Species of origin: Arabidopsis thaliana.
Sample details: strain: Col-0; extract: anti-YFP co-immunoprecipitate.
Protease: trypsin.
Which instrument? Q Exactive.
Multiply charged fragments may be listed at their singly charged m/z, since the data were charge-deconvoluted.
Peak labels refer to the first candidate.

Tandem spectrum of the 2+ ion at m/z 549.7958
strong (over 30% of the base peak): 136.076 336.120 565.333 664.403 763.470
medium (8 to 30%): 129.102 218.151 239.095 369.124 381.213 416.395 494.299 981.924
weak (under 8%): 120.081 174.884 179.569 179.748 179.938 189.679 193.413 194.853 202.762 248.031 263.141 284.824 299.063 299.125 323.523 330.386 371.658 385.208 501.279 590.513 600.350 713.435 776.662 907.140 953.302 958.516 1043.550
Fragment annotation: 129.10 y1-H2O | 136.08 immonium Y | 218.15 y2 | 263.14 int(YV) | 336.12 b3 | 381.21 y3 | 494.30 y4 | 565.33 y5 | 664.40 y6 | 763.47 y7
Peptide candidates:
1) DGYVVALYAK | 99%
Share of listed intensity explained: 69% | Bonds covered: 6 of 9 | Stretches of unproven order: D1-Y3, A9-K10